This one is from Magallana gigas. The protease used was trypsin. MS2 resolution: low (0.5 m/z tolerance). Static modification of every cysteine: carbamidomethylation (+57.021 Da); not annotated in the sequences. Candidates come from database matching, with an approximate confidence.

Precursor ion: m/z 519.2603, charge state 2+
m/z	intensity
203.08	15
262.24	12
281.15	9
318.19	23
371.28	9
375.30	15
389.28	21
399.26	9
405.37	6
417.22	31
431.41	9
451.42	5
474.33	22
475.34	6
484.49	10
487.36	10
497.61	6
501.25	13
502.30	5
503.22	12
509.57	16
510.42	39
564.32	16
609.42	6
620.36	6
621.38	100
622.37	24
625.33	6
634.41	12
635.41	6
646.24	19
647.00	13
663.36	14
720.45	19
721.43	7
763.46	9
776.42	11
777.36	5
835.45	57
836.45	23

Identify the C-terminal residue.
Lysine, written K.

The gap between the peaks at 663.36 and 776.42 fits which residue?
The distance between the peaks is 113.06, which fits the residue mass of leucine or isoleucine (L/I), 113.08.

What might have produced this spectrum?
SDDVFVLDK
Match probability: 99%
Lower-ranked matches: none

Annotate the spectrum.
- 203.08: b2
- 262.24: y2
- 318.19: b3
- 375.30: y3
- 399.26: b4-H2O
- 417.22: b4
- 474.33: y4
- 475.34: y4 M+1
- 510.42: parent-H2O++
- 564.32: b5
- 621.38: y5
- 622.37: y5 M+1
- 663.36: b6
- 720.45: y6
- 721.43: y6 M+1
- 776.42: b7
- 777.36: b7 M+1
- 835.45: y7
- 836.45: y7 M+1

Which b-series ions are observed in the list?
b2, b3, b4, b5, b6 and b7.

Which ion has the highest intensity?
That's y5 at m/z 621.38, in other words the last 5 residues (FVLDK), charge 1+.

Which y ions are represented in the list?
y2, y3, y4, y5, y6 and y7.

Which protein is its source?
Actin-modulator (A0A8W8LQ59), residues 192 to 200; number of other genes with the same peptide: 1.